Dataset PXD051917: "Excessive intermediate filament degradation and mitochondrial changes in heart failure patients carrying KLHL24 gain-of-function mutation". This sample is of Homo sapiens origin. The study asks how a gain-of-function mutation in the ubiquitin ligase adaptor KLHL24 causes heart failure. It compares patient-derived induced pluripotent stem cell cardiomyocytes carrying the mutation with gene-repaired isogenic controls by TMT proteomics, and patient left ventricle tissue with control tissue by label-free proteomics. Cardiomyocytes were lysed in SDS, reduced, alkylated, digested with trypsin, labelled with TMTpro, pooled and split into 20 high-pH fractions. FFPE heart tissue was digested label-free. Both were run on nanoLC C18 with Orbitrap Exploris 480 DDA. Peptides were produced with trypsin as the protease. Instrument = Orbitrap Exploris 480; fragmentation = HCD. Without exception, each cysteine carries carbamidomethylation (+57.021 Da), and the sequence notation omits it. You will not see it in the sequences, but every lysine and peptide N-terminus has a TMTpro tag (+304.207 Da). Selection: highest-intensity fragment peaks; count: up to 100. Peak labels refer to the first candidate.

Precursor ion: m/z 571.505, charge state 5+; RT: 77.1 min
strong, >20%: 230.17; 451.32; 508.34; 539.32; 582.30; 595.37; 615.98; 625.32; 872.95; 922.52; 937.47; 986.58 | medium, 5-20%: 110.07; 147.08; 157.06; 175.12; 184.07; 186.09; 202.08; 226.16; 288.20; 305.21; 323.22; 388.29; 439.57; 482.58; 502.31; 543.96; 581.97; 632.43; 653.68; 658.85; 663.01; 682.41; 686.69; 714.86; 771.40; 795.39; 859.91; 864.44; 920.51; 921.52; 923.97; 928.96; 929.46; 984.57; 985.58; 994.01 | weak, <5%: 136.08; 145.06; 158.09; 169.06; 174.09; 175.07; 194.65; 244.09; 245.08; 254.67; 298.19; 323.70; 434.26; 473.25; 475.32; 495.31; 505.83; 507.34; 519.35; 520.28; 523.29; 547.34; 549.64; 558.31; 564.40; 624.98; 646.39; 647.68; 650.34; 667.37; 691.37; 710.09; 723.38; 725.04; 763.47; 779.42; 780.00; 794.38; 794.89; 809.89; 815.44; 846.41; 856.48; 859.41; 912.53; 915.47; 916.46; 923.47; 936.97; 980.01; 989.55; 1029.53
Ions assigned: 145.06 (int SG) | 147.08 (int SS-CO) | 157.06 (int SS-H2O) | 158.09 (int AN-CO) | 174.09 (int NS-CO) | 175.07 (int SS) | 184.07 (int NS-H2O) | 186.09 (int AN) | 202.08 (int NS) | 226.16 (y1^2+) | 245.08 (int DE) | 254.67 (y2^2+) | 298.19 (y3^2+) | 305.21 (tag ion) | 439.57 (b8^3+) | 451.32 (y1) | 482.58 (b9^3+) | 508.34 (y2) | 520.28 (b10^3+) | 523.29 (b6^2+) | 543.96 (b11^3+) | 582.30 (b12^3+) | 595.37 (y3) | 625.32 (b13^3+) | 650.34 (b8-NH3^2+) | 658.85 (b8^2+) | 663.01 (b14^3+) | 682.41 (y4) | 686.69 (b15^3+) | 714.86 (b9-NH3^2+) | 723.38 (b9^2+) | 771.40 (b10-NH3^2+) | 779.42 (y5-NH3) | 815.44 (b11^2+) | 864.44 (b12-NH3^2+) | 872.95 (b12^2+) | 928.96 (b13-NH3^2+) | 929.46 (b13-NH3^2+ 13C) | 937.47 (b13^2+) | 994.01 (b14^2+) | 1029.53 (b15^2+)
Possible sequences:
1) RQAQQERDELADEIANSSGK - almost certain, 99%
Mods: only the fixed ones; Molecular formula: C105[13C]14H199N33[15N]4O43; Backbone bonds with an ion: 13 of 19; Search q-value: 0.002; Protein match: Myosin-9 (MYH9, P35579); Species: Homo sapiens; Measured neutral mass: 2852.489 Da; Stretches of unproven order: R1-E6, R7-D8